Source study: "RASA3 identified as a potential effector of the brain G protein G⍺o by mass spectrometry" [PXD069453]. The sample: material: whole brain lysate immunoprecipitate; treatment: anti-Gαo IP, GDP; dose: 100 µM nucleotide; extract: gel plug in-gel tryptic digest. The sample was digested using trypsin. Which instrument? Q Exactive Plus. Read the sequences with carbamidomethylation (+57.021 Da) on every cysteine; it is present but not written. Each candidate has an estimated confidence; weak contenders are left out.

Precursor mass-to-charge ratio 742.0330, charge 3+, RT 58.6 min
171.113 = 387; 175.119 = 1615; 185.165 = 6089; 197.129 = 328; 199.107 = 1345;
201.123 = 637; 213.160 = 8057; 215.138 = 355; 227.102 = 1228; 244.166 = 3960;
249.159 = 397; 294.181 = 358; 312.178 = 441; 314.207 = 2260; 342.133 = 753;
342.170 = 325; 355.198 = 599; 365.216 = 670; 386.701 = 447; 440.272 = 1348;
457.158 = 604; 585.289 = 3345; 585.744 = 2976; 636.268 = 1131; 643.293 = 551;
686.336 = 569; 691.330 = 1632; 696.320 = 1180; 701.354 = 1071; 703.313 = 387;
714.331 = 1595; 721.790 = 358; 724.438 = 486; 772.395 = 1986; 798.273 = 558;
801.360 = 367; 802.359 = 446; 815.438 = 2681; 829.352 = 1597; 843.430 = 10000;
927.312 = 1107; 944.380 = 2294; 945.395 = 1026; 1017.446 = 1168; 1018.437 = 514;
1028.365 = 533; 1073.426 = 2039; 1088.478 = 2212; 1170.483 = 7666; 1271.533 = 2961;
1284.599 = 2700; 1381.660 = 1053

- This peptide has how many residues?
  Length: 20 residues.

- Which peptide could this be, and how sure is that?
  1) RQSESIAAPPVASEDMDKHR | 99%

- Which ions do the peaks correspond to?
  - y1, 175.119
- PPV internal, 294.181
- y2, 312.178
- PVAS internal, 355.198
- APPV internal, 365.216
- b7++, 386.701
- y3, 440.272
- y5, 686.336
- y12++, 691.330
- b6, 701.354
- b7, 772.395
- y6, 801.360
- a8, 815.438
- b8, 843.430
- y8, 1017.446
- y9, 1088.478
- y11, 1284.599
- y12, 1381.660

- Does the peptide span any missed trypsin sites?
  2, C-terminal to R1 and K18.

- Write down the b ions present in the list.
  b6, b7 and b8.